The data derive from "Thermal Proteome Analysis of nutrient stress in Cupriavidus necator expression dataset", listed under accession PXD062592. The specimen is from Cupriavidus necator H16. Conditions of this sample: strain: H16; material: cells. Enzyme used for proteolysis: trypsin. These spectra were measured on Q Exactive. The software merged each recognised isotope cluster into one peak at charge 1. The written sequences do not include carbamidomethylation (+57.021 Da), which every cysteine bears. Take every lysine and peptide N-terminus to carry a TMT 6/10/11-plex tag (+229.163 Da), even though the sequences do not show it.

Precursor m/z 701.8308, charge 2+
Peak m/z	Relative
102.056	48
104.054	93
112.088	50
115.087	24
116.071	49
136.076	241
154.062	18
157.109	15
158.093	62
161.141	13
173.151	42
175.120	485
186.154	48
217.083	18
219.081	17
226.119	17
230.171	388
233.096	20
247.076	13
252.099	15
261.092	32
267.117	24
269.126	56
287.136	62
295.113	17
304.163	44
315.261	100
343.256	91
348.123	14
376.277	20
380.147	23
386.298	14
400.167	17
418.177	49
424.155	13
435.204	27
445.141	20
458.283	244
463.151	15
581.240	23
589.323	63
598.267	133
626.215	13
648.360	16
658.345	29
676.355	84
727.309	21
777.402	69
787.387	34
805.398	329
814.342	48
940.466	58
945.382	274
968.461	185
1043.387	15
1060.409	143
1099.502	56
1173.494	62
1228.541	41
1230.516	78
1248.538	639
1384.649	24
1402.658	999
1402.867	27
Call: IDMSEYMER
Confidence: 99%
Other contenders: -
Modifications: only the fixed ones; Elemental formula: C56[13C]4H96N13[15N]O20S2; Calculated mass: 1401.6471 Da; Precursor mass error: -0.1 ppm; Share of listed intensity explained: 80%; Protein: ATP-dependent Clp protease ATP-binding subunit (clpC2, Q0K1F3); Residues: 659-667; Taxon: Cupriavidus necator; Observed mass: 1401.647 Da; Order taken from the database: none
Fragment matches: y1 (175.120), y2 (304.163), y3 (435.204), y4 (598.267), y5 (727.309), y6 (814.342), y7 (945.382), y8 (1060.409), b1 (343.256), b2 (458.283), b3 (589.323), b4 (676.355), b5 (805.398), b6 (968.461), b7 (1099.502), b8 (1228.541), y1-H2O (157.109), y1-NH3 (158.093), y2-NH3 (287.136), y3-NH3 (418.177), y4-NH3 (581.240), y8-NH3 (1043.387), b4-H2O (658.345), b5-H2O (787.387), a1 (315.261), a4 (648.360), a5 (777.402), a6 (940.466), parent (1402.658), int. SE (217.083), int. MS (219.081), int. ME-CO (233.096), int. DM (247.076), int. ME (261.092), int. YM-CO (267.117), int. YM (295.113), int. MSE (348.123), int. SEY (380.147), int. EYM (424.155), int. DMSE (463.151), imm. E (102.056), imm. M (104.054), imm. R-NH3 (112.088), imm. Y (136.076), whole tag (230.171)